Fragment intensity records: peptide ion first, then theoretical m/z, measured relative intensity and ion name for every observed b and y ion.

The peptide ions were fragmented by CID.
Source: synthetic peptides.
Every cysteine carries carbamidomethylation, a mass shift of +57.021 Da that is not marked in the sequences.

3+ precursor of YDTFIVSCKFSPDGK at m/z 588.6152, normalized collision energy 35
204.134 58 y2+
208.611 2 y4++
252.127 9 y5++
279.098 152 b2+
319.161 6 y3+
325.661 4 y6++
380.145 52 b3+
389.708 13 y7++
416.214 27 y4+
469.724 30 y8++
503.246 50 y5+
513.240 194 y9++
527.214 20 b4+
562.774 278 y10++
619.316 346 y11++
631.300 17 b10++
640.298 63 b5+
650.314 26 y6+
674.816 6 b11++
692.850 304 y12++
723.342 4 b12++
739.366 34 b6+
743.374 999 y13++
780.856 49 b13++
800.887 197 y14++
826.398 9 b7+
938.440 3 y8+
986.429 2 b8+
1025.472 5 y9+
1114.524 2 b9+
1124.541 2 y10+
1237.625 1 y11+
1261.592 2 b10+
1348.624 6 b11+

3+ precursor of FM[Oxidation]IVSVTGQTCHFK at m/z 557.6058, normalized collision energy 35
216.124 1 y3++
294.181 16 y2+
295.111 119 b2+
296.139 14 y4++
346.663 6 y5++
408.195 61 b3+
410.692 1 y6++
431.240 10 y3+
439.203 28 y7++
489.727 61 y8++
507.264 19 b4+
539.261 89 y9++
582.777 142 y10++
591.271 19 y4+
594.296 8 b5+
632.311 319 y11++
689.318 999 b12++
692.318 39 y5+
693.364 25 b6+
762.371 110 y13++
762.852 110 b13++
794.412 3 b7+
820.377 11 y6+
851.433 2 b8+
877.398 36 y7+
978.446 22 y8+
979.492 15 b9+
1077.515 3 y9+
1080.539 1 b10+
1164.547 14 y10+
1263.615 1 y11+

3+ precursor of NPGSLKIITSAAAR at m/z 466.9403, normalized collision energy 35
159.100 26 y3++
175.119 44 y1+
194.619 7 y4++
212.103 147 b2+
238.135 104 y5++
246.156 111 y2+
269.124 32 b3+
288.659 247 y6++
299.171 37 b6++
317.193 365 y3+
345.201 70 y7++
355.713 115 b7++
356.156 49 b4+
388.230 332 y4+
412.255 333 b8++
462.779 5 b9++
465.790 4 y9++
475.262 545 y5+
506.295 86 b10++
522.332 145 y10++
541.814 126 b11++
565.848 265 y11++
576.310 912 y6+
577.332 276 b12++
594.359 999 y12++
597.336 118 b6+
642.885 84 y13++
689.394 103 y7+
710.420 209 b7+
802.478 43 y8+
823.504 107 b8+
924.551 35 b9+
1011.583 6 b10+

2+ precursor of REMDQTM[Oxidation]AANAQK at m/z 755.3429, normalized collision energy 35
275.171 34 y2+
286.151 20 b2+
346.208 70 y3+
375.184 2 y7++
417.191 33 b3+
454.684 12 b7++
460.251 145 y4+
489.737 5 y9++
490.202 18 b8++
525.721 40 b9++
531.289 98 y5+
532.218 999 b4+
582.742 47 b10++
602.326 102 y6+
612.771 1 y11++
618.261 361 b11++
660.277 118 b5+
677.292 15 y12++
682.290 49 b12++
749.361 19 y7+
761.325 42 b6+
850.409 41 y8+
908.360 163 b7+
978.467 532 y9+
979.397 296 b8+
1050.434 293 b9+
1093.494 31 y10+
1164.477 170 b10+
1224.535 11 y11+
1235.514 207 b11+
1353.577 7 y12+
1363.573 163 b12+

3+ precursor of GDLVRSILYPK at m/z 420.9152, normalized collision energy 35
147.113 10 y1+
173.056 108 b2+
204.118 6 y3++
244.166 41 y2+
260.660 40 y4++
271.158 36 b5++
286.140 96 b3+
314.674 28 b6++
317.202 17 y5++
360.718 35 y6++
371.216 747 b7++
385.208 47 b4+
407.229 145 y3+
427.758 33 b8++
438.769 389 y7++
488.303 388 y8++
509.290 43 b9++
520.313 749 y4+
541.309 44 b5+
544.845 999 y9++
557.816 39 b10++
602.358 39 y10++
628.341 21 b6+
633.397 12 y5+
720.429 37 y6+
741.425 25 b7+
854.509 3 b8+
876.530 1 y7+
975.599 1 y8+
1017.573 1 b9+

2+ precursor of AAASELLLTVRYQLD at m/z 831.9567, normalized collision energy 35
247.129 31 y2+
301.151 3 b4+
375.187 63 y3+
430.193 13 b5+
504.280 12 y8++
538.251 255 y4+
543.277 40 b6+
563.335 288 b11++
617.364 8 y10++
644.867 84 b12++
656.361 177 b7+
694.352 745 y5+
708.896 717 b13++
725.401 50 y12++
765.438 999 b14++
769.445 337 b8+
793.420 388 y6+
796.438 63 y14++
870.493 130 b9+
894.468 450 y7+
969.562 82 b10+
1007.552 247 y8+
1120.636 90 y9+
1125.663 836 b11+
1233.720 24 y10+
1288.726 192 b12+
1362.763 14 y11+
1416.785 232 b13+
1449.795 5 y12+
1520.832 2 y13+

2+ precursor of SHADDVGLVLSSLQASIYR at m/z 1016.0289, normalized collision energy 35
338.182 46 y2+
411.162 52 b4+
451.266 30 y3+
512.775 41 y9++
526.189 183 b5+
538.298 156 y4+
547.777 60 b11++
609.336 180 y5+
618.851 13 y11++
625.258 370 b6+
682.279 75 b7+
737.394 202 y6+
753.438 13 y14++
790.899 37 b16++
795.363 322 b8+
850.478 128 y7+
894.432 849 b9+
928.973 54 b18++
937.510 389 y8+
972.513 119 y18++
1007.516 311 b10+
1024.542 527 y9+
1094.548 320 b11+
1137.626 999 y10+
1181.580 28 b12+
1236.695 596 y11+
1294.664 49 b13+
1349.779 171 y12+
1406.800 828 y13+
1422.722 169 b14+
1493.759 157 b15+
1505.869 299 y14+
1580.792 44 b16+
1620.896 125 y15+
1693.875 51 b17+
1735.922 41 y16+
1806.960 136 y17+
1856.939 58 b18+

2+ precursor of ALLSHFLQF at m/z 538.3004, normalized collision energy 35
166.086 153 y1+
185.128 36 b2+
294.145 180 y2+
298.213 26 b3+
385.245 9 b4+
389.698 2 y6++
391.732 34 b7++
407.229 20 y3+
446.240 43 y7++
455.761 999 b8++
502.782 1 y8++
522.303 46 b5+
554.297 28 y4+
669.372 26 b6+
691.356 7 y5+
778.388 47 y6+
782.456 432 b7+
891.472 95 y7+
910.515 612 b8+

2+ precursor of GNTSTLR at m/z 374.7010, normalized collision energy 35
172.072 556 b2+
175.119 373 y1+
273.119 469 b3+
288.203 134 y2+
289.169 88 y5++
346.190 351 y6++
360.151 209 b4+
389.251 416 y3+
461.199 70 b5+
476.283 922 y4+
574.283 99 b6+
577.330 999 y5+
691.373 8 y6+

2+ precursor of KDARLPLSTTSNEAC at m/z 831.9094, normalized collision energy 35
244.129 54 b2+
250.086 36 y2+
315.166 59 b3+
379.128 21 y3+
441.264 12 b8++
471.267 131 b4+
491.788 13 b9++
493.171 30 y4+
542.311 26 b10++
580.203 62 y5+
584.352 364 b5+
585.828 130 b11++
642.849 87 b12++
681.251 176 y6+
681.404 176 b6+
707.370 462 b13++
710.348 43 y13++
742.889 999 b14++
767.862 55 y14++
782.299 79 y7+
794.488 507 b7+
869.331 129 y8+
881.520 133 b8+
982.415 168 y9+
982.568 168 b9+
1079.467 388 y10+
1083.616 125 b10+
1170.648 156 b11+
1192.551 93 y11+
1284.691 135 b12+
1348.653 42 y12+
1413.733 125 b13+
1419.690 620 y13+
1484.770 111 b14+
1534.717 153 y14+

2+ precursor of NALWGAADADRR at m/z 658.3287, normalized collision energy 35
186.087 11 b2+
299.171 299 b3+
331.220 999 y2+
352.178 7 y6++
387.696 16 y7++
416.207 51 y8++
446.247 27 y3+
485.251 225 b4+
509.247 178 y9++
517.284 499 y4+
542.272 91 b5+
565.789 192 y10++
571.273 15 b11++
601.307 77 y11++
613.309 150 b6+
632.311 85 y5+
684.346 94 b7+
703.348 68 y6+
774.385 24 y7+
799.373 287 b8+
831.407 87 y8+
870.410 46 b9+
985.437 441 b10+
1017.486 88 y9+
1130.570 6 y10+
1141.538 141 b11+
1201.607 1 y11+

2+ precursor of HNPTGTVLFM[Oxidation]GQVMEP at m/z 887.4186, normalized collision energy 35
252.109 1 b2+
349.162 8 b3+
376.154 9 y3+
450.210 17 b4+
475.222 12 y4+
484.253 8 b9++
507.231 7 b5+
586.282 14 b11++
608.279 27 b6+
650.311 14 b12++
660.302 23 y6+
699.845 217 b13++
707.347 108 b7+
765.366 102 b14++
807.338 87 y7+
829.887 999 b15++
954.406 120 y8+
967.500 81 b9+
1067.490 69 y9+
1114.535 106 b10+
1166.558 22 y10+
1171.556 13 b11+
1267.606 11 y11+
1299.615 74 b12+
1324.628 24 y12+
1398.683 98 b13+
1425.675 1 y13+
1522.728 12 y14+
1529.724 131 b14+
1658.766 19 b15+